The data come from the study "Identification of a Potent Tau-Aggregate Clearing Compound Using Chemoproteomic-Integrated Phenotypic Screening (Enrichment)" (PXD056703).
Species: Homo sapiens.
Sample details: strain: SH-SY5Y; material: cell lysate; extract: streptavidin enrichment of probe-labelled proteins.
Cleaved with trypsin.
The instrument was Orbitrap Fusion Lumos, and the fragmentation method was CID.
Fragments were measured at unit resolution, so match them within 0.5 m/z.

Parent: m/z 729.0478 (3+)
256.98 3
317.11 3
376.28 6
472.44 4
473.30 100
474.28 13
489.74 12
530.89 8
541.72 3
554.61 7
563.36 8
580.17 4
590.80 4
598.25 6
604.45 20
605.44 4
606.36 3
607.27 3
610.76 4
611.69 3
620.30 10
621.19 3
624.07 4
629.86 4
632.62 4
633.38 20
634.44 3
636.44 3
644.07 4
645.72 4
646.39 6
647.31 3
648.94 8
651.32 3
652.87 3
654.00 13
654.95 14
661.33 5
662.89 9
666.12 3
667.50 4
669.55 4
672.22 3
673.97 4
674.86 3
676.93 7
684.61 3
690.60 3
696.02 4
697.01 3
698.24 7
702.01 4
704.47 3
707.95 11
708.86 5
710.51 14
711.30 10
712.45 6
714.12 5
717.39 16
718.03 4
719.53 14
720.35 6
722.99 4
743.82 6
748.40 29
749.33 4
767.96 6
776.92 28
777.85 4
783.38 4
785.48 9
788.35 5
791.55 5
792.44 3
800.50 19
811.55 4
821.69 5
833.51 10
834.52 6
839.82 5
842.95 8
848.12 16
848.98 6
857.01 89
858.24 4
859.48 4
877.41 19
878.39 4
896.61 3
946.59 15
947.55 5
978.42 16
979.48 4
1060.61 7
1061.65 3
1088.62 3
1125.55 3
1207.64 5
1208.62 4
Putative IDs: {"VQAHAAAALINFTEDC(cam)PK(tmt)": "99%"}
Precursor error: +0.7 ppm
Cleavages seen: 9 of 17
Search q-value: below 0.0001
Taxon: Homo sapiens
Observed mass: 2184.122 Da
Peak annotations:
376.28: y_1
473.30: y_2
633.38: y_3
748.40: y_4
877.41: y_5
978.42: y_6
489.74: y_6²⁺
1125.55: y_7
620.30: y_8²⁺
676.93: y_9²⁺
833.51: b_9
946.59: b_10
1060.61: b_11
1207.64: b_12
604.45: b_12²⁺
654.95: b_13²⁺
719.53: b_14²⁺
776.92: b_15²⁺
857.01: b_16²⁺
710.51: b_14-H2O²⁺
848.12: b_16-H2O²⁺
474.28: y_2 isotope
634.44: y_3 isotope
749.33: y_4 isotope
834.52: b_9 isotope
878.39: y_5 isotope
947.55: b_10 isotope
1061.65: b_11 isotope
1208.62: b_12 isotope